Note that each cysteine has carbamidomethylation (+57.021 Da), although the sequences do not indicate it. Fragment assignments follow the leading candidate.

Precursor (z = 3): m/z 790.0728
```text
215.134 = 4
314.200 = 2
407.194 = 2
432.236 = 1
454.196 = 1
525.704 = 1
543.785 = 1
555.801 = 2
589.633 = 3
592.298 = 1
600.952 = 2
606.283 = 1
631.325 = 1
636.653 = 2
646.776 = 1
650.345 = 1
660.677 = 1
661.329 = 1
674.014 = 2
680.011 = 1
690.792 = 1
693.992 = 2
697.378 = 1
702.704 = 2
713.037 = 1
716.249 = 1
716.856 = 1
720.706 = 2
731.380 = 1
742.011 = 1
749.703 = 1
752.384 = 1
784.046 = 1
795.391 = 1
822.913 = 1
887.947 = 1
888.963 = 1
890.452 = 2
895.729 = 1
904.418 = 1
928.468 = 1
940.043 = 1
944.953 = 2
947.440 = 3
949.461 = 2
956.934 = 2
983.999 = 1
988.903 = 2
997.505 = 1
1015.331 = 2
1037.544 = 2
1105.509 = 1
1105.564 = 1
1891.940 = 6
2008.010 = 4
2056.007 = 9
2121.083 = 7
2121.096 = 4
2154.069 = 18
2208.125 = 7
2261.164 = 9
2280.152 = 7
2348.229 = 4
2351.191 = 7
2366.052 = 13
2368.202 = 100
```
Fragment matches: {"y17": 1891.94, "b17": 2008.01, "b18": 2121.10, "y19": 2154.07, "b19": 2208.13, "b20-H2O": 2261.16, "p": 2368.20}
First choice: TIVYNVNHETLTKEDHIISAA, 40%
Precursor neutral mass: 2367.197 Da

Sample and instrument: Digestion of the proteins employed trypsin.